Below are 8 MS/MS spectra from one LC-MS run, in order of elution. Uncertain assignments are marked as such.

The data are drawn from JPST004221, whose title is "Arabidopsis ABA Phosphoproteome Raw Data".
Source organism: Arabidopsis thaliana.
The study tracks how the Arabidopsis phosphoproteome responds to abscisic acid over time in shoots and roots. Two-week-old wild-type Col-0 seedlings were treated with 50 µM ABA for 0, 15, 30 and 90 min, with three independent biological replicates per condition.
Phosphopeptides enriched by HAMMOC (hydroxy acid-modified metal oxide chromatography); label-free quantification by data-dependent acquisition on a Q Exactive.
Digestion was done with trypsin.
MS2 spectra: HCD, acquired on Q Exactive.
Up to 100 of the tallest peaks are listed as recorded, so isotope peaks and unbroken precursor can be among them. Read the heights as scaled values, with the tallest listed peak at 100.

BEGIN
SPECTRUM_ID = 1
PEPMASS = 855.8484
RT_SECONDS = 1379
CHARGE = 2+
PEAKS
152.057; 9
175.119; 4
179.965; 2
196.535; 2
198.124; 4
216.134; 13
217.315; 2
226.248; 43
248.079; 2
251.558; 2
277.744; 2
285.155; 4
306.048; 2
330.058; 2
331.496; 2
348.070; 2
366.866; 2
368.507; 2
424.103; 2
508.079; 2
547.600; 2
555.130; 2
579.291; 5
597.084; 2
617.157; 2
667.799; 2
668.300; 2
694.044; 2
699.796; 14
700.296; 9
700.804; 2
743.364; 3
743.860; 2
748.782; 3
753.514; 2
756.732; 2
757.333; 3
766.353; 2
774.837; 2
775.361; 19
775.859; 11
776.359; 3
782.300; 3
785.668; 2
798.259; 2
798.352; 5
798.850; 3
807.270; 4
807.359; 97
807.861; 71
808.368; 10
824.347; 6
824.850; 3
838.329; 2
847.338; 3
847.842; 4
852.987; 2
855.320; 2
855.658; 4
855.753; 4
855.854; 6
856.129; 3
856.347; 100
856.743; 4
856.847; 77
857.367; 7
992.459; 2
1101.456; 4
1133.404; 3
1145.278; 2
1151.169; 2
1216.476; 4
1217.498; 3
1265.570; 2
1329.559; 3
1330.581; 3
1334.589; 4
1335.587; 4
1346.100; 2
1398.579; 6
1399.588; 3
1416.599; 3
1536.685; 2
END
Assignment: none found

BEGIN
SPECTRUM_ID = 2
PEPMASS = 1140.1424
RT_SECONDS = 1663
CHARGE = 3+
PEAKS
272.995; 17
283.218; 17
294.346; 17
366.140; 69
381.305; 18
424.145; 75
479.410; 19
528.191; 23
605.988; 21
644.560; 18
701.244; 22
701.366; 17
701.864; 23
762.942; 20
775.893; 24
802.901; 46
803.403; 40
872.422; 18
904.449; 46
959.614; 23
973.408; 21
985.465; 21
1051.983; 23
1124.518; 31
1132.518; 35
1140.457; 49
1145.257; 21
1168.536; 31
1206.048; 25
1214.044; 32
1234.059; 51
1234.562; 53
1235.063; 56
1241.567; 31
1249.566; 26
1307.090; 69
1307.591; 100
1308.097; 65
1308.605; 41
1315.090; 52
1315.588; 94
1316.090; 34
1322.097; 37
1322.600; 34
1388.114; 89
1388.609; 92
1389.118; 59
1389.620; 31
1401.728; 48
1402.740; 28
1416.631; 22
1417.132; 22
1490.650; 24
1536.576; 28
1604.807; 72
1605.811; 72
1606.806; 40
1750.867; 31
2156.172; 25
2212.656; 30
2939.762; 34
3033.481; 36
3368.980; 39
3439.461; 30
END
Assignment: none found

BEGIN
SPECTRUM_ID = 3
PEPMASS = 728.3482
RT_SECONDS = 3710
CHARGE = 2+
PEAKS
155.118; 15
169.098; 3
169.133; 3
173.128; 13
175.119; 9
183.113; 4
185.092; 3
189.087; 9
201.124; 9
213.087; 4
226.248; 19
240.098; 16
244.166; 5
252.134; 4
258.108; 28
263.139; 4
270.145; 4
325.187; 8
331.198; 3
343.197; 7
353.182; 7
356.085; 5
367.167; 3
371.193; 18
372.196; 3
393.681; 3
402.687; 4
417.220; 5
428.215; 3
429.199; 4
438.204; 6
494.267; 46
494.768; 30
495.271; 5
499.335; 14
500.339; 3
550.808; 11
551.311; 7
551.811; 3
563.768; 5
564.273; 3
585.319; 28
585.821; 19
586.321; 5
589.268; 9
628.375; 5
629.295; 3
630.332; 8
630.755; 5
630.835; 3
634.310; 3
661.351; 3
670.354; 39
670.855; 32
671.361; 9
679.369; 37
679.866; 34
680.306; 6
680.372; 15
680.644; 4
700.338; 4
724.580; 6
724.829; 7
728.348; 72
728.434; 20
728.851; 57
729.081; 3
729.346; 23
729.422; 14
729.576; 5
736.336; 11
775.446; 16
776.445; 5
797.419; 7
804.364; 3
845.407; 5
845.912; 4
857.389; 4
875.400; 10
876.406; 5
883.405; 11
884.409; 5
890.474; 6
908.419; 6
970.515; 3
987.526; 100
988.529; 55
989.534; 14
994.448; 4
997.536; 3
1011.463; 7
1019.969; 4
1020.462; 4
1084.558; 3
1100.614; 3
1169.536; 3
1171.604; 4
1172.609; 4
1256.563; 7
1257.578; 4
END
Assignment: unknown

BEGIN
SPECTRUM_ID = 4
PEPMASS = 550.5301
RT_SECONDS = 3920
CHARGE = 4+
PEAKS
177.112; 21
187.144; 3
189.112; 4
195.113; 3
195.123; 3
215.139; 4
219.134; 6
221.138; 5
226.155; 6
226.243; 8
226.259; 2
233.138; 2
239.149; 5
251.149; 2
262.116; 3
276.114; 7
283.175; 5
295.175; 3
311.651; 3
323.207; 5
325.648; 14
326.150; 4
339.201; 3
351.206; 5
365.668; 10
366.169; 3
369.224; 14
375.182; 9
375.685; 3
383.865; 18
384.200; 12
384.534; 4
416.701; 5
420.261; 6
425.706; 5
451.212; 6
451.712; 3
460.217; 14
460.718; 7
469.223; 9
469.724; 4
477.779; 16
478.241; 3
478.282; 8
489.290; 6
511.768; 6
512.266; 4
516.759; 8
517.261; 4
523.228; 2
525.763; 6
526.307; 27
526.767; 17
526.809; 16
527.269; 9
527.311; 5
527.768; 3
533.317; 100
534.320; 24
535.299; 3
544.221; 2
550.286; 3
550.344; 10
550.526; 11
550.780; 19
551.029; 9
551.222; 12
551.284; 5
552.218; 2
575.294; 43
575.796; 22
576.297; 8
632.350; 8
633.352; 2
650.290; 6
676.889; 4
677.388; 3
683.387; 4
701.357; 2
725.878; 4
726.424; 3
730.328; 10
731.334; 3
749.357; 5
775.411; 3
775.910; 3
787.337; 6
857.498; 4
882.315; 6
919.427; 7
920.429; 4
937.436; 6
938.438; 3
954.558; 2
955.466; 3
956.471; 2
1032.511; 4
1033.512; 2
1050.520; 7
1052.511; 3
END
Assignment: PSDNHVVTSLPPPKPPS(+79.97)PPR [90%]
Peak identities: int PP 195.11 | int PK 226.16 | b5²⁺ 276.11 | int PPK 323.21 | b6²⁺ 325.65 | b6²⁺+i 326.15 | y6²⁺ 365.67 | y6²⁺+i 366.17 | y3 369.22 | b7²⁺ 375.18 | b7²⁺+i 375.69 | y10³⁺ 383.87 | y10³⁺+i 384.20 | y10³⁺+2i 384.53 | b8-H2O²⁺ 416.70 | int PPPK 420.26 | b8²⁺ 425.71 | b9-H2O²⁺ 460.22 | b9-H2O²⁺+i 460.72 | b9²⁺ 469.22 | b9²⁺+i 469.72 | y9-H3PO4²⁺ 477.78 | y8²⁺ 478.24 | y9-H3PO4²⁺+i 478.28 | b10-H2O²⁺ 516.76 | b10-H2O²⁺+i 517.26 | b10²⁺ 525.76 | y10-H3PO4²⁺ 526.31 | y9²⁺ 526.77 | y10-H3PO4²⁺+i 526.81 | y9²⁺+i 527.27 | y10-H3PO4²⁺+2i 527.31 | y9²⁺+2i 527.77 | y5-H3PO4 535.30 | p⁴⁺ 550.53 | p⁴⁺+i 550.78 | p⁴⁺+2i 551.03 | p⁴⁺+3i 551.28 | y10²⁺ 575.29 | y10²⁺+i 575.80 | y10²⁺+2i 576.30 | y6-H3PO4 632.35 | y6-H3PO4+i 633.35 | b6 650.29 | y13-H3PO4²⁺ 676.89 | y13-H3PO4²⁺+i 677.39 | y19³⁺ 701.36 | y13²⁺ 725.88 | y14-H3PO4²⁺ 726.42 | y6 730.33 | y6+i 731.33 | b7 749.36 | y14²⁺ 775.41 | y14²⁺+i 775.91 | y8-H3PO4 857.50 | b9-H2O 919.43 | b9-H2O+i 920.43 | b9 937.44 | b9+i 938.44 | y9-H3PO4 954.56 | b10-H2O 1032.51 | b10-H2O+i 1033.51 | b10 1050.52

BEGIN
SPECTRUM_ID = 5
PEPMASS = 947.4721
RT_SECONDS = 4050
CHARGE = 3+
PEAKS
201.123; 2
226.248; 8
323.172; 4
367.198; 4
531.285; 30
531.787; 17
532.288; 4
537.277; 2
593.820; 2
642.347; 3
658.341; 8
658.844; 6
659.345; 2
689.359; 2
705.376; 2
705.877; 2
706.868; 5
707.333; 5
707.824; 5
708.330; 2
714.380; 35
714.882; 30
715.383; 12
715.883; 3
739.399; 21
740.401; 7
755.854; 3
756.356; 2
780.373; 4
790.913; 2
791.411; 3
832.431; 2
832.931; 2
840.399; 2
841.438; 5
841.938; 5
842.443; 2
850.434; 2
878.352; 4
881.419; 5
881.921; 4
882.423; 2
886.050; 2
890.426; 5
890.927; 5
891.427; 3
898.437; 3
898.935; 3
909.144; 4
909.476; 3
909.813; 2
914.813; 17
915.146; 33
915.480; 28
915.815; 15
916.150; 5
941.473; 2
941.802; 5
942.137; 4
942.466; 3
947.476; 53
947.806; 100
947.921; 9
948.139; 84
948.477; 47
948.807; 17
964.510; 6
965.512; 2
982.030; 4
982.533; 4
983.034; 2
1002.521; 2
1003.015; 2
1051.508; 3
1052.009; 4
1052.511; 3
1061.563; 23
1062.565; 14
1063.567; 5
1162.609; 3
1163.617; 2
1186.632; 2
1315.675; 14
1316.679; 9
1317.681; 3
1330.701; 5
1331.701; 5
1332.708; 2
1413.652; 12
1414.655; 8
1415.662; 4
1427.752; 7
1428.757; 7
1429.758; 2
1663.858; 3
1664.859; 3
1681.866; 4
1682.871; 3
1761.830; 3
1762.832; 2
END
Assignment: S(+79.97)ASSATHRPPVIEPPATPPQPPPETAK [90%]
Peak identities: y2-NH3 201.12 | int PPQ 323.17 | int PPAT 367.20 | y10²⁺ 531.29 | y10²⁺+i 531.79 | y10²⁺+2i 532.29 | b11-H3PO4²⁺ 537.28 | b12-H3PO4²⁺ 593.82 | y6 642.35 | b13-H3PO4²⁺ 658.34 | b13-H3PO4²⁺+i 658.84 | b13-H3PO4²⁺+2i 659.35 | y14-H2O²⁺ 705.38 | y14-H2O²⁺+i 705.88 | b14-H3PO4²⁺ 706.87 | b13²⁺ 707.33 | y14²⁺ 714.38 | y14²⁺+i 714.88 | y14²⁺+2i 715.38 | y14²⁺+3i 715.88 | y7 739.40 | y7+i 740.40 | b14²⁺ 755.85 | b14²⁺+i 756.36 | b8-H3PO4 780.37 | b16-H3PO4²⁺ 790.91 | b16-H3PO4²⁺+i 791.41 | b17-H3PO4²⁺ 841.44 | b17-H3PO4²⁺+i 841.94 | b17-H3PO4²⁺+2i 842.44 | y8-NH3 850.43 | b8 878.35 | b17-H2O²⁺ 881.42 | b17-H2O²⁺+i 881.92 | b17-H2O²⁺+2i 882.42 | b17²⁺ 890.43 | b17²⁺+i 890.93 | b17²⁺+2i 891.43 | p-H3PO4³⁺ 914.81 | p-H3PO4³⁺+i 915.15 | p-H3PO4³⁺+2i 915.48 | p-H3PO4³⁺+3i 915.82 | p-H2O³⁺ 941.47 | p-NH3³⁺ 941.80 | p-NH3³⁺+i 942.14 | p-NH3³⁺+2i 942.47 | p³⁺ 947.48 | p³⁺+i 947.81 | p³⁺+2i 948.14 | p³⁺+3i 948.48 | y9 964.51 | y9+i 965.51 | y19²⁺ 982.03 | y19²⁺+i 982.53 | y19²⁺+2i 983.03 | b20-H3PO4²⁺ 1002.52 | b20-H3PO4²⁺+i 1003.02 | b20²⁺ 1051.51 | b20²⁺+i 1052.01 | b20²⁺+2i 1052.51 | y10 1061.56 | y10+i 1062.57 | y10+2i 1063.57 | y11 1162.61 | y11+i 1163.62 | b12-H3PO4 1186.63 | b13-H3PO4 1315.68 | b13-H3PO4+i 1316.68 | b13-H3PO4+2i 1317.68 | y13 1330.70 | y13+i 1331.70 | y13+2i 1332.71 | b13 1413.65 | b13+i 1414.66 | b13+2i 1415.66 | y14 1427.75 | y14+i 1428.76 | y14+2i 1429.76 | b17-H3PO4 1681.87 | b17-H3PO4+i 1682.87 | b17-H2O 1761.83 | b17-H2O+i 1762.83

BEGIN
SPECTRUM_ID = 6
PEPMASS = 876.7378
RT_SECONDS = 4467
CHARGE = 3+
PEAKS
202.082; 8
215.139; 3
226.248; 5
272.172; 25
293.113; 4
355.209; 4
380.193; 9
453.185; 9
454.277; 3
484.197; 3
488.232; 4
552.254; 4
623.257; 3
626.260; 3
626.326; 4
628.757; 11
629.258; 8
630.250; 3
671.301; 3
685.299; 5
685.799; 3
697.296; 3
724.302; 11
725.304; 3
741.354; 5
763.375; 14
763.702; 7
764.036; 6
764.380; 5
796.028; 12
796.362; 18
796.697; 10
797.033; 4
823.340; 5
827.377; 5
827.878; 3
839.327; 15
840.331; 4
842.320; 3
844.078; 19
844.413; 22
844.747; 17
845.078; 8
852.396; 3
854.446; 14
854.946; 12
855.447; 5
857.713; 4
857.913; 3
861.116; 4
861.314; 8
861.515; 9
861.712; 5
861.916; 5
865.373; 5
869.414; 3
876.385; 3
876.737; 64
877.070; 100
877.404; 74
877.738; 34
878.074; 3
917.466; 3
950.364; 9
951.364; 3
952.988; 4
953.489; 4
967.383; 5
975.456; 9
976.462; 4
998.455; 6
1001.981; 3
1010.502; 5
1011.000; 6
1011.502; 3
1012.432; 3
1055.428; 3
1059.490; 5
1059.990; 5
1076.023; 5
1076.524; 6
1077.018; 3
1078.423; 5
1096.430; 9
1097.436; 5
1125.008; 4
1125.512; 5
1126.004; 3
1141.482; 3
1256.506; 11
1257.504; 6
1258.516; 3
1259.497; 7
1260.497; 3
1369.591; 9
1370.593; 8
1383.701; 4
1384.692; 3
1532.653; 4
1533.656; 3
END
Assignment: none found

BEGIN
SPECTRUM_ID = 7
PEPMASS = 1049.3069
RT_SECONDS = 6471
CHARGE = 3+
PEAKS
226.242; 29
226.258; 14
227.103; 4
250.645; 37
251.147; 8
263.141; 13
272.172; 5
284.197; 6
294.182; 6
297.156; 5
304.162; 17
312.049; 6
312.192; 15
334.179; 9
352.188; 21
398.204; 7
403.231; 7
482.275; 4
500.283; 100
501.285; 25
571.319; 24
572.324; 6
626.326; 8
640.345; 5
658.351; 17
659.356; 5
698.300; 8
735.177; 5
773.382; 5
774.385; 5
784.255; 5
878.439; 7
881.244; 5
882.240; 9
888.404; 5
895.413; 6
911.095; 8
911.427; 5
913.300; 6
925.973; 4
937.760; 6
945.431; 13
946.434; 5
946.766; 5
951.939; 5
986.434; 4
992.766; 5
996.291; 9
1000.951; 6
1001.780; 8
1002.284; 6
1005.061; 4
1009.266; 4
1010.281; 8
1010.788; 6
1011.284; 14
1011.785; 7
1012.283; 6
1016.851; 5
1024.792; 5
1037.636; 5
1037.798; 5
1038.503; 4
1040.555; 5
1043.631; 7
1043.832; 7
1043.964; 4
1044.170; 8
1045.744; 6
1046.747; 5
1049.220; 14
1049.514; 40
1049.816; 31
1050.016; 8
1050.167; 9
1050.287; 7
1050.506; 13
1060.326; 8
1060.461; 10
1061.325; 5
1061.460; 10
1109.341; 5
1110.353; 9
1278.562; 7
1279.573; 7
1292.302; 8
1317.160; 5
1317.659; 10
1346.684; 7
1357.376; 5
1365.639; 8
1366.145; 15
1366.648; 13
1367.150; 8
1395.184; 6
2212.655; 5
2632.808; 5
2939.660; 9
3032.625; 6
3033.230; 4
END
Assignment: unknown

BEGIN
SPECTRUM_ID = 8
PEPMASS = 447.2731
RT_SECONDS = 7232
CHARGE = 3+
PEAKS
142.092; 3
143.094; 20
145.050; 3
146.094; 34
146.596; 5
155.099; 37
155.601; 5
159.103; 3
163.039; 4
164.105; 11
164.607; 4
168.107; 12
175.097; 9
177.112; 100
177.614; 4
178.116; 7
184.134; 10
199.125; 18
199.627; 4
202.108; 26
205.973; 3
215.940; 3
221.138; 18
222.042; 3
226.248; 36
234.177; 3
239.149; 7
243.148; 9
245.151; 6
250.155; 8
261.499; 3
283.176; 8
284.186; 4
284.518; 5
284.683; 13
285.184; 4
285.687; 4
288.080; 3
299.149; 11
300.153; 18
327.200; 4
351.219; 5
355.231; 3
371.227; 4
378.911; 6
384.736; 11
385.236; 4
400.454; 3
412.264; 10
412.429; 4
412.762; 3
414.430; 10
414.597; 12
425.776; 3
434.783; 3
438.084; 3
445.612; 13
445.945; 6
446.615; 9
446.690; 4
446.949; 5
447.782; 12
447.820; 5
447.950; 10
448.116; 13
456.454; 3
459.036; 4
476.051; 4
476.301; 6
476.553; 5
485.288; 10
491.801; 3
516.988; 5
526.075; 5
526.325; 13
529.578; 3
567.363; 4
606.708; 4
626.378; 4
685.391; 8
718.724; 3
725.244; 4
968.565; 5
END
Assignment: unidentified